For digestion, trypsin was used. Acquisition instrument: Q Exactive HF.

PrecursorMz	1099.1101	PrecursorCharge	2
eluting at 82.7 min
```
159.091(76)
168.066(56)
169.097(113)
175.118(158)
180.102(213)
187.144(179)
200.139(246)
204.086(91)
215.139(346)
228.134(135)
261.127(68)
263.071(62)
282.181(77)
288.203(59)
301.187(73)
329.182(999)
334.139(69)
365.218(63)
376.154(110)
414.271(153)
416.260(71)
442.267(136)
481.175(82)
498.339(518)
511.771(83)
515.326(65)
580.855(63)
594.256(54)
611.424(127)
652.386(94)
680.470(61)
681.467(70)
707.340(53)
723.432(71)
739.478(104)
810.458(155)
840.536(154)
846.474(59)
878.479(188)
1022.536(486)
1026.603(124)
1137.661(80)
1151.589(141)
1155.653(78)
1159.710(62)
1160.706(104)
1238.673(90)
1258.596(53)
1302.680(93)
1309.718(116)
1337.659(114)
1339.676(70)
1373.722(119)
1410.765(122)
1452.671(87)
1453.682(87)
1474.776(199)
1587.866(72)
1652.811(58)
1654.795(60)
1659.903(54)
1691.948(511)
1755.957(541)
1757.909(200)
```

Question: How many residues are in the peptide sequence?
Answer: 19 amino acid residues.

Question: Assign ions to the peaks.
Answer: 159.091 imm. W, 169.097 internal PA, 175.118 y1, 187.144 a2, 200.139 internal LN-CO, 215.139 b2, 228.134 internal LN, 282.181 internal IPA, 288.203 y2, 301.187 a3, 329.182 b3, 414.271 a4, 442.267 b4, 498.339 y4, 611.424 y5, 723.432 b7, 739.478 y6, 840.536 y7, 846.474 y15-CH4SO^2, 878.479 y15^2, 1026.603 y8, 1137.661 y9-H2O, 1155.653 y9, 1302.680 y10, 1309.718 y11-CH4SO, 1339.676 b12-H2O, 1373.722 y11, 1410.765 y12-CH4SO, 1474.776 y12, 1587.866 y13, 1691.948 y15-CH4SO, 1755.957 y15

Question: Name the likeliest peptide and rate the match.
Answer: TLNIPALTAM[Oxidation]EWTQLPLLR
How sure: confident
Next best: -
Probable co-eluting peptide: LM[Oxidation]DFAIEAGDEEGTFSLDWEPDSAHVQLR [z=3] - 261.127 b2, 376.154 b3, 416.260 y3, 594.256 b5, 652.386 y5, 707.340 b6, 810.458 y7, 1022.536 y9, 1337.659 y11, 1652.811 y14